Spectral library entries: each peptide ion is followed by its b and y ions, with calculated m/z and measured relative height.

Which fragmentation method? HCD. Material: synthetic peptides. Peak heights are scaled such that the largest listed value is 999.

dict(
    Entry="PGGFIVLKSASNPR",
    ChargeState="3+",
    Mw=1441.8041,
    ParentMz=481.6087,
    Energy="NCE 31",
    peaks={155.081: (330, "b2"), 175.119: (110, "y1"), 212.103: (210, "b3"), 272.172: (80, "y2"), 316.162: (10, "y6++"), 359.171: (120, "b4"), 380.209: (290, "y7++"), 386.215: (50, "y3"), 436.751: (200, "y8++"), 450.271: (20, "b9++"), 472.255: (110, "b5"), 473.247: (240, "y4"), 486.285: (290, "y9++"), 542.827: (390, "y10++"), 544.284: (260, "y5"), 571.324: (100, "b6"), 616.362: (140, "y11++"), 631.316: (999, "y6"), 644.872: (989, "y12++"), 673.383: (100, "y13++"), 684.408: (40, "b7"), 759.411: (390, "y7"), 872.495: (220, "y8"), 971.563: (90, "y9")}
)

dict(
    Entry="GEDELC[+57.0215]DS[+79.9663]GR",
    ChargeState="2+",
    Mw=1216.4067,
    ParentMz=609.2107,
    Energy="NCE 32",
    peaks={175.119: (599, "y1"), 187.071: (999, "b2"), 232.140: (410, "y2"), 302.098: (879, "b3"), 394.144: (90, "y6++"), 399.139: (140, "y3"), 431.141: (220, "b4"), 514.166: (250, "y4"), 674.196: (759, "y5"), 787.280: (829, "y6"), 1031.350: (450, "y8")}
)

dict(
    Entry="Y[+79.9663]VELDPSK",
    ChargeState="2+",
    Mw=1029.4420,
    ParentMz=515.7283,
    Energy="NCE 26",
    peaks={147.113: (130, "y1"), 234.145: (30, "y2"), 331.198: (549, "y3"), 343.105: (420, "b2"), 394.213: (30, "y7++"), 446.225: (310, "y4"), 472.148: (140, "b3"), 559.309: (370, "y5"), 585.232: (20, "b4"), 688.351: (999, "y6"), 700.259: (20, "b5"), 787.420: (250, "y7")}
)

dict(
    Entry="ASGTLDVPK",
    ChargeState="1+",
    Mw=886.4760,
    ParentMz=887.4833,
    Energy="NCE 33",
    peaks={147.113: (110, "y1"), 159.076: (70, "b2"), 216.098: (10, "b3"), 244.166: (999, "y2"), 317.146: (230, "b4"), 343.234: (300, "y3"), 430.230: (100, "b5"), 458.261: (160, "y4"), 545.257: (719, "b6"), 571.345: (50, "y5"), 644.325: (280, "b7"), 672.393: (20, "y6"), 729.414: (40, "y7"), 741.378: (10, "b8"), 816.446: (30, "y8")}
)

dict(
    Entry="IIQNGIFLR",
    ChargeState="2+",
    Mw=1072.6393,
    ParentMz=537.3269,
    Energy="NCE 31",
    peaks={175.119: (150, "y1"), 227.175: (170, "b2"), 288.203: (40, "y2"), 355.234: (20, "b3"), 424.243: (80, "y7++"), 435.271: (220, "y3"), 526.298: (20, "b5"), 548.355: (30, "y4"), 605.377: (210, "y5"), 719.420: (519, "y6"), 847.478: (999, "y7"), 960.562: (80, "y8")}
)

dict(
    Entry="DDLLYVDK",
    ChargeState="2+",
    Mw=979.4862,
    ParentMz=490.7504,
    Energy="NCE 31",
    peaks={147.113: (200, "y1"), 231.061: (619, "b2"), 262.140: (789, "y2"), 344.145: (410, "b3"), 361.208: (470, "y3"), 375.723: (10, "y6++"), 457.229: (50, "b4"), 524.271: (999, "y4"), 637.356: (839, "y5"), 750.440: (380, "y6"), 865.467: (30, "y7")}
)

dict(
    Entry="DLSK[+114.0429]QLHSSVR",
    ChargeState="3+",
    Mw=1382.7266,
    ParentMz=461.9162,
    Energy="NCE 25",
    peaks={175.119: (20, "y1"), 229.118: (110, "b2"), 293.159: (20, "y5++"), 316.150: (10, "b3"), 361.219: (10, "y3"), 413.730: (30, "y7++"), 448.251: (70, "y4"), 534.799: (150, "y8++"), 578.315: (999, "y9++"), 585.310: (60, "y5"), 634.857: (30, "y10++"), 698.394: (20, "y6"), 826.453: (30, "y7")}
)

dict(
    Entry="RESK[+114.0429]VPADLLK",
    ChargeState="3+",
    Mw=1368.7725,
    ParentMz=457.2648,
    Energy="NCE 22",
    peaks={147.113: (20, "y1"), 286.151: (10, "b2"), 308.164: (50, "b4++"), 328.703: (380, "y6++"), 357.698: (599, "b5++"), 373.183: (30, "b3"), 373.281: (10, "y3"), 378.237: (10, "y7++"), 406.225: (30, "b6++"), 441.743: (20, "b7++"), 488.308: (20, "y4"), 555.799: (10, "b9++"), 559.345: (40, "y5"), 612.341: (10, "b10++"), 615.321: (110, "b4"), 656.398: (999, "y6"), 714.389: (150, "b5"), 755.466: (30, "y7")}
)

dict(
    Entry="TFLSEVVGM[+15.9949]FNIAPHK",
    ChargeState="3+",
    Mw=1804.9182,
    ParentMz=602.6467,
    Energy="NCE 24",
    peaks={147.113: (40, "y1"), 249.123: (869, "b2"), 284.172: (40, "y2"), 362.207: (150, "b3"), 381.224: (290, "y3"), 413.732: (20, "y7++"), 449.239: (30, "b4"), 452.262: (210, "y4"), 487.250: (20, "y8++"), 515.761: (130, "y9++"), 565.295: (220, "y10++"), 565.346: (50, "y5"), 578.282: (20, "b5"), 614.829: (180, "y11++"), 677.350: (40, "b6"), 679.350: (130, "y12++"), 722.866: (689, "y13++"), 776.419: (20, "b7"), 779.408: (999, "y14++"), 826.457: (90, "y7"), 833.440: (10, "b8"), 852.943: (50, "y15++"), 973.492: (30, "y8"), 1030.514: (250, "y9"), 1129.582: (120, "y10"), 1228.651: (20, "y11")}
)

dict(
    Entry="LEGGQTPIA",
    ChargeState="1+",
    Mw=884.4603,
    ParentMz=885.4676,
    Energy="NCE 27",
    peaks={203.139: (50, "y2"), 243.134: (90, "b2"), 300.155: (40, "b3"), 300.192: (819, "y3"), 357.177: (50, "b4"), 401.239: (539, "y4"), 485.235: (220, "b5"), 586.283: (999, "b6"), 643.341: (140, "y7"), 683.336: (130, "b7"), 796.420: (340, "b8")}
)